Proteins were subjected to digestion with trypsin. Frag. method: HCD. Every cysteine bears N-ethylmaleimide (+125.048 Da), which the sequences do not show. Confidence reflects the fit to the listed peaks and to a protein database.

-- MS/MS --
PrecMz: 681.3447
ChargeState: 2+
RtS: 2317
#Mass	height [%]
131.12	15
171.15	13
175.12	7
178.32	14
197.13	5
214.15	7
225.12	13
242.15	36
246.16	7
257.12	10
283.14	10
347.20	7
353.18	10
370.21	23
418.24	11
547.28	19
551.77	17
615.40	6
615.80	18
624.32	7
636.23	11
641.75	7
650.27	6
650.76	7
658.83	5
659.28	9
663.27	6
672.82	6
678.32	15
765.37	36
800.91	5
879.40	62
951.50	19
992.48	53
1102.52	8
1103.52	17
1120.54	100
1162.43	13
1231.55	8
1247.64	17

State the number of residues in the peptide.
12 residues long.

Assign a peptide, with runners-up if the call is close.
LQQLNSMEATAR 99%

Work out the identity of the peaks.
m/z 175.12: y1
m/z 214.15: a2
m/z 225.12: b2-NH3
m/z 242.15: b2
m/z 246.16: y2
m/z 257.12: internal QQ
m/z 347.20: y3
m/z 353.18: b3-NH3
m/z 370.21: b3
m/z 418.24: y4
m/z 547.28: y5
m/z 551.77: y10-H2O^2
m/z 615.80: y11-H2O^2
m/z 672.82: precursor-NH3^2
m/z 678.32: y6
m/z 879.40: y8
m/z 992.48: y9
m/z 1102.52: y10-H2O
m/z 1103.52: y10-NH3
m/z 1120.54: y10
m/z 1231.55: y11-NH3

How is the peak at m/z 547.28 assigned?
m/z 547.28, ion y5, the last 5 residues (EATAR), charge 1+.

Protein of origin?
[histone H3]-trimethyl-L-lysine(4) demethylase (Rt10032_c08g3689, A0A511KH39, Rhodotorula toruloides), residues 224 to 235 (other genes whose proteins hold it: 2).

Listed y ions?
y1, y2, y3, y4, y5, y6, y8, y9 and y10.

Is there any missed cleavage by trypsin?
There are none.